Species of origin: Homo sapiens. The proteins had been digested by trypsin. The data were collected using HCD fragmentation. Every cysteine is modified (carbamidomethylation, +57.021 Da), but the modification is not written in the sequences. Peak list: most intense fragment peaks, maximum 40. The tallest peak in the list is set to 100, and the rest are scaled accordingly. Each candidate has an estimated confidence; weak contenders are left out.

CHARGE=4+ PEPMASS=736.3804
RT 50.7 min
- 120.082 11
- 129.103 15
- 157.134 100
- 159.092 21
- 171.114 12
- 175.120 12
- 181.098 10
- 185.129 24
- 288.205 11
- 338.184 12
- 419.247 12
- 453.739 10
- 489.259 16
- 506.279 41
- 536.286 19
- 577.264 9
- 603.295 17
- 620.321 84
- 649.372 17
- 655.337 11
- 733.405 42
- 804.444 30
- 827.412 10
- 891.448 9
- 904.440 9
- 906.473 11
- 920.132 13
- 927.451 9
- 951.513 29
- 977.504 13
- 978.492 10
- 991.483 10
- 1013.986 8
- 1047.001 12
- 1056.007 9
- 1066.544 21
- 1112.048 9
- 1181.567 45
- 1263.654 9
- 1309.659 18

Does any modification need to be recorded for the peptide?
Modifications to report: none.

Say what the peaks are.
175.120: y1 | 288.205: y2 | 419.247: y3 | 506.279: y4 | 620.321: y5 | 733.405: y6 | 804.444: y7 | 951.513: y8 | 1066.544: y9 | 1181.567: y10 | 1309.659: y11 | 655.337: y11++ | 827.412: y14++ | 891.448: y15++ | 991.483: y17++ | 1112.048: y19++ | 920.132: y24+++ | 185.129: b2 | 603.295: y5-NH3 | 1047.001: y18-NH3++ | 157.134: a2 | 338.184: internal-LSH | 536.286: internal-PTLSH | 649.372: internal-PTLSHI | 120.082: imm F | 159.092: imm W

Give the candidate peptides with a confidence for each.
1. ALPTLSHIQEAQSAWKDDFALNSMLR [firm]

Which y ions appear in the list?
y1, y2, y3, y4, y5, y6, y7, y8, y9, y10, y11, y14, y15, y17, y19 and y24.

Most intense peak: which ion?
The ion observed at m/z 157.134 is a2. It represents the first 2 residues (AL), charge 1+, minus CO.